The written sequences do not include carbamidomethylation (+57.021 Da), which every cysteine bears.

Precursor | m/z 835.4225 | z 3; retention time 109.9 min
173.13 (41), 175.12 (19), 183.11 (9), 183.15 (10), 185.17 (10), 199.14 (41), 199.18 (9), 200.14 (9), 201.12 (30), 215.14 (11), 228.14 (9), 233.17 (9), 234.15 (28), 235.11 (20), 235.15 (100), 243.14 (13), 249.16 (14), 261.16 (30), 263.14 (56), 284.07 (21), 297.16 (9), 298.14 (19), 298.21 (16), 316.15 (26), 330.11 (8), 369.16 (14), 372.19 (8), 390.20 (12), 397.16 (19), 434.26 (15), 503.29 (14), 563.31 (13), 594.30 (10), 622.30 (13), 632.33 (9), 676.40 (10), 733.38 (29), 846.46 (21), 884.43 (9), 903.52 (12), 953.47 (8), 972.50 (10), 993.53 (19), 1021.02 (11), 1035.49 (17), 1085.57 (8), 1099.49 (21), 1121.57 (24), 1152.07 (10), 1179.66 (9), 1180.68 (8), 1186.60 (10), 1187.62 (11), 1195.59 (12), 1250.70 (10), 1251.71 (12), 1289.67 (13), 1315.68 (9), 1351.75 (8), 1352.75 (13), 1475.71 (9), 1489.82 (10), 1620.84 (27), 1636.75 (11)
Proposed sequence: VYIENQHPFSPAQFLTELENK
Confidence: 99%
Not ruled out: none
Modified residues: none
Molecular formula: C115H170N28O35
Calculated monoisotopic mass: 2503.2383 Da
Precursor error: +2.9 ppm
Share of listed intensity explained: 33%
Bond coverage: 10 of 20
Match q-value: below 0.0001
Protein match: Leucine-rich PPR motif-containing protein, mitochondrial (A0A8R2AKA1)
Stretches of unproven order: V1-Y2, I3-H7, P8-S10, P11-Q13, N20-K21
Ion assignments: 261.16 is y2; 390.20 is y3; 503.29 is y4; 632.33 is y5; 733.38 is y6; 846.46 is y7; 993.53 is y8; 1289.67 is y11; 1620.84 is y14; 263.14 is b2; 884.43 is b7; 372.19 is y3-18; 235.15 is a2; 297.16 is int PAQ
Likely co-fragmented peptide: LSDFSTAYEHTAYINLLESISK, 3+, precursor 834.75. Ions: 201.12 is b2; 234.15 is y2; 316.15 is b3; 434.26 is y4; 563.31 is y5; 676.40 is y6; 903.52 is y8; 1250.70 is y11; 1351.75 is y12

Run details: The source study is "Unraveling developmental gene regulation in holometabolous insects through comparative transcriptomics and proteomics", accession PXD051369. Source species: Bombyx mori. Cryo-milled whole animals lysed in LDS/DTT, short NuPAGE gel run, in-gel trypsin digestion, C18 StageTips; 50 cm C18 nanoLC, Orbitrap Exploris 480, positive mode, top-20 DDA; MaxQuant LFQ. Recorded for this sample: material: whole animal; time: pupa, day 3 post-pupation; stage: pupa. Proteins were proteolysed with trypsin. Note that the data were acquired on Orbitrap Exploris 480 with HCD fragmentation.